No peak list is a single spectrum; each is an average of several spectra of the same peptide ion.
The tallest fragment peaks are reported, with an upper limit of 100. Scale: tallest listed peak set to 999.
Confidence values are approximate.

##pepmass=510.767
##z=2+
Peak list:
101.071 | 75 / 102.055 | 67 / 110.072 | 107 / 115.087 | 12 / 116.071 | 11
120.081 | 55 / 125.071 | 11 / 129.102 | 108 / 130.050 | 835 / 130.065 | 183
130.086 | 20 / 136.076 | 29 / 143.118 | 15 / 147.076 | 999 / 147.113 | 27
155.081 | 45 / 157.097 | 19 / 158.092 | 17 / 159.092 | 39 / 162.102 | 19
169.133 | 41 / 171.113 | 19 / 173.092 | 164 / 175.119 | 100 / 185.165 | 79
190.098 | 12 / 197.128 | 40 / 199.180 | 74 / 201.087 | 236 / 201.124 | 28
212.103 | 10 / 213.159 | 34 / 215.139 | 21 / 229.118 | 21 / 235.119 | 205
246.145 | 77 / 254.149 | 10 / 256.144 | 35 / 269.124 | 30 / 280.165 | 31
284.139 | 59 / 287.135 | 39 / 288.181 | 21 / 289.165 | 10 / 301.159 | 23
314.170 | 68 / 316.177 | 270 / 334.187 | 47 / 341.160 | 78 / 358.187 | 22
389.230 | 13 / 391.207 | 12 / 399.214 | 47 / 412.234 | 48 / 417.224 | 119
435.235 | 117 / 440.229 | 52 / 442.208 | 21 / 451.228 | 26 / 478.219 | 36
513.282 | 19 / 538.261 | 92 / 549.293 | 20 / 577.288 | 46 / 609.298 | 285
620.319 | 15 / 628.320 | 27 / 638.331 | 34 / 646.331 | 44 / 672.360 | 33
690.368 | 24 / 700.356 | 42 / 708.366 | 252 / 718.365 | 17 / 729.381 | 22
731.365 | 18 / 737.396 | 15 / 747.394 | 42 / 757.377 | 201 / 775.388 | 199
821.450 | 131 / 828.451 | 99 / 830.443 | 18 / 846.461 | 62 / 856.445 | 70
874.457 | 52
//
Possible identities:
#1 HPVTPWGVQ (prob. 99%)
PTMs: none; Formula: C48H69N13O12; Bond coverage: 6 of 8; From protein: Large ribosomal subunit protein uL2 (rplB, P60422); Protein positions: 243-251; Order not shown by the fragments: H1-P2, P5-W6
Marked peaks: y1 at 147.076; y2 at 246.145; b2 at 235.119; b3 at 334.187; b4 at 435.235; b6 at 718.365; b7 at 775.388; b8 at 874.457; y1-NH3 at 130.050; y2-NH3 at 229.118; b3-H2O at 316.177; b4-H2O at 417.224; b6-H2O at 700.356; b7-H2O at 757.377; b8-H2O at 856.445; a6 at 690.368; a7 at 747.394; a8 at 846.461; internal GV-CO at 129.102; internal GV at 157.097; internal PV-CO at 169.133; internal PV at 197.128; internal VT at 201.124; internal PW-CO at 256.144; internal PW at 284.139; internal PWG at 341.160; internal PWGV at 440.229; internal TPWG at 442.208; internal PVTPWG at 638.331; Q immonium at 101.071; H immonium at 110.072; W immonium at 159.092

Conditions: Sample source (organism): Escherichia coli. Fragmentation was done with HCD.